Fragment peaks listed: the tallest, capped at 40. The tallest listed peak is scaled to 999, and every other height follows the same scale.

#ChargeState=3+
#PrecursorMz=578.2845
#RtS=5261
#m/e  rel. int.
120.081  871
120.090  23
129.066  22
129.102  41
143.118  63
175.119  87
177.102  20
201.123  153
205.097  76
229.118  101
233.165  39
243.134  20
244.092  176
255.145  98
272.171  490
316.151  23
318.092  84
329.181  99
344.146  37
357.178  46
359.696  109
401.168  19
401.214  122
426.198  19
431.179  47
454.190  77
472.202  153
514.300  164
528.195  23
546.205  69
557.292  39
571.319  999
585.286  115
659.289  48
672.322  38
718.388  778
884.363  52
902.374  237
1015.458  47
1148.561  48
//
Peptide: AGDIDLSDDIFGLEPR [99%]
PTMs: none
Chemical formula: C75H117N19O28
Calculated mass: 1731.8315 Da
Cleavages seen: 13 of 15
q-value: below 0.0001
From protein: Large ribosomal subunit protein uL4 (rplD, A1B028)
Residues: 13-28
Taxon: Paracoccus denitrificans
Order taken from the database: A1-G2
Assignments:
Imm-F: 120.081
b2: 129.066
y1: 175.119
int. FG-CO: 177.102
int. LS: 201.123
int. FG: 205.097
int. DI: 229.118
int. LE: 243.134
b3: 244.092
y2-NH3: 255.145
y2: 272.171
int. DLS: 316.151
int. SDD: 318.092
a4: 329.181
int. DID: 344.146
b4: 357.178
y6++: 359.696
int. GDID: 401.168
y3: 401.214
int. DLSD: 431.179
b5-H2O: 454.190
b5: 472.202
y4: 514.300
a6: 557.292
y5: 571.319
b6: 585.286
b7: 672.322
y6: 718.388
b9-H2O: 884.363
b9: 902.374
b10: 1015.458
y10: 1148.561

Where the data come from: Taxon: Paracoccus denitrificans SD1. Recorded for this sample: material: cells. The protein sample was treated with trypsin for digestion. The instrument was Orbitrap Exploris 480, and the fragmentation method was HCD.